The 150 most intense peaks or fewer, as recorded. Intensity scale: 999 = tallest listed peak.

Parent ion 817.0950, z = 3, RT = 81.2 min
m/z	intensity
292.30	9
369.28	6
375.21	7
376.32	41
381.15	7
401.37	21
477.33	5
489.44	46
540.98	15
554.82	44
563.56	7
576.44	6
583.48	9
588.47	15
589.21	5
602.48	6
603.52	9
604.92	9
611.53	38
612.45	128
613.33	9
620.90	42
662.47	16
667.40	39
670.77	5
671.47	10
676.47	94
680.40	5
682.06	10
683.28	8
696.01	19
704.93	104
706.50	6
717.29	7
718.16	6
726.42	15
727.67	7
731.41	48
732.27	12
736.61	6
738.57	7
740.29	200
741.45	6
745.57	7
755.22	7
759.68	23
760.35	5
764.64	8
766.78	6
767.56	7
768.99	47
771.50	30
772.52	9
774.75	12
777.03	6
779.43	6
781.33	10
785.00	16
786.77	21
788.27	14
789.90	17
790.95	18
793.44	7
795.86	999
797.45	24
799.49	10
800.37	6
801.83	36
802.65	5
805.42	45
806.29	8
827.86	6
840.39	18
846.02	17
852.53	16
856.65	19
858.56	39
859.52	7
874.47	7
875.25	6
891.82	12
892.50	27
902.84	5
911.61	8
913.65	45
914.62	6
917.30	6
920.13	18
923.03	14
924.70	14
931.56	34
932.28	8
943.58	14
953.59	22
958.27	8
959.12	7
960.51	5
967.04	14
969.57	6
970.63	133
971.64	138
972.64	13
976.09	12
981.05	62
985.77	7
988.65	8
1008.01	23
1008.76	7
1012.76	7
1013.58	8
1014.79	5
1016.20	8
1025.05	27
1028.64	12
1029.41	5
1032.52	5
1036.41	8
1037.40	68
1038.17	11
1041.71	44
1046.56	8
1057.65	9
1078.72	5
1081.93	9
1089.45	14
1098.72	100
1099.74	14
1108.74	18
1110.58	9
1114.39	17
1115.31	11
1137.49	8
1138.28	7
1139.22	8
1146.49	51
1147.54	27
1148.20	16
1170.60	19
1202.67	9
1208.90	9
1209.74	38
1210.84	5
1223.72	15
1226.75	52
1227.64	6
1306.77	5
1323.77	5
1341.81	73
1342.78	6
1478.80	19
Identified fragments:
y(1): 376.32
y(2): 489.44
y(5): 759.68
y(7): 913.65
y(8): 970.63
y(9): 1041.71
y(10): 1098.72
y(11): 1226.75
y(12): 1341.81
y(18)^2: 1025.05
b(2): 401.37
b(4): 611.53
b(5): 771.50
b(6): 858.56
b(7): 971.64
b(9)^2: 612.45
b(10)^2: 676.47
b(11)^2: 704.93
b(13)^2: 768.99
b(14)^2: 797.45
b(17)^2: 931.56
b(18)^2: 981.05
y(11)-17: 1209.74
b(10)-18^2: 667.40
y(13)^2 or b(12)^2: 740.29
b(5) M+1: 772.52
b(6) M+1: 859.52
y(7) M+1: 914.62
b(7) M+1: 972.64
y(10) M+1: 1099.74
y(11)-17 M+1: 1210.84
y(11) M+1: 1227.64
y(12) M+1: 1342.78
Peptide: [TMT6plex]-GNPIC[Carbamidomethyl]SLHDQGAGGN[Ammonia-loss]GNVLK[TMT6plex], probability 65%; else [TMT6plex]-GNPIC[Carbamidomethyl]SLHDQGAGGNGN[Ammonia-loss]VLK[TMT6plex], probability 10%
Neutral mass: 2448.263 Da

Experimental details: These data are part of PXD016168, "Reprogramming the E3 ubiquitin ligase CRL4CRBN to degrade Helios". Sample organism: Homo sapiens. Experimental condition: run type: fraction series; strain: Jurkat; material: cells; health: T-cell acute lymphoblastic leukemia cell line; time: 4 hours; tmt channels: vehicle (DMSO) x3, ALV1 1 µM, ALV2 1 µM; fraction: 18. Digestion: trypsin. Mass spectrometer Orbitrap Fusion Lumos, fragmentation CID. The fragment scans are low resolution (about ±0.5 m/z).